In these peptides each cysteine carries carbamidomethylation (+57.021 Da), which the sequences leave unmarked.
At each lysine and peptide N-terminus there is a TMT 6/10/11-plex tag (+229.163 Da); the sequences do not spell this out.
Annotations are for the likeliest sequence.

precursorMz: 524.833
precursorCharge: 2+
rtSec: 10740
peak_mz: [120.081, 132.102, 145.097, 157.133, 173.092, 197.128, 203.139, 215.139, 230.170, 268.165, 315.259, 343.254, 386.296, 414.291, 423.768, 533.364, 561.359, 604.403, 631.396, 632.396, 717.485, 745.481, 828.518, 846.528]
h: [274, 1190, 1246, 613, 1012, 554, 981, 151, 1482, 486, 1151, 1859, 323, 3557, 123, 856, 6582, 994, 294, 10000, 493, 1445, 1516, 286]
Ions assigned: 132.102 is y1 +I, 203.139 is y2 +A, 343.254 is b1 +I, 414.291 is b2 +A, 561.359 is b3 +F, 632.396 is b4 +A, 745.481 is b5 +I, 846.528 is b6 +T, 828.518 is b6-18, 315.259 is a1, 386.296 is a2, 533.364 is a3, 604.403 is a4, 717.485 is a5, 145.097 is TA-28 internal, 173.092 is TA internal, 197.128 is IT-18 internal, 215.139 is IT internal, 120.081 is immonium F, 230.170 is cleaved tag
Possible peptides:
1) IAFAITAI (0.99)
PTMs: only the fixed ones
Intensity explained: 96%
Organism: Homo sapiens
Neutral mass: 1047.651 Da
Termini: one end was not made by the enzyme
Order not fixed by the main ion series: none

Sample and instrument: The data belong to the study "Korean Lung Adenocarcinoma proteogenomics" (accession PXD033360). Sample source (organism): Homo sapiens. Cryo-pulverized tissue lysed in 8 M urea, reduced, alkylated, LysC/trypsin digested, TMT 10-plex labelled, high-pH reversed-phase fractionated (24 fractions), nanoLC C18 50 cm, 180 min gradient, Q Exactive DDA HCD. The sample: material: lung tissue; clinical group: never-smoker lung adenocarcinoma without EGFR or ALK alteration; extract: tryptic peptides, high-pH reversed-phase fraction, global proteome; fraction: 3. The peptides result from digestion with trypsin. Spectra were recorded on Q Exactive using HCD fragmentation.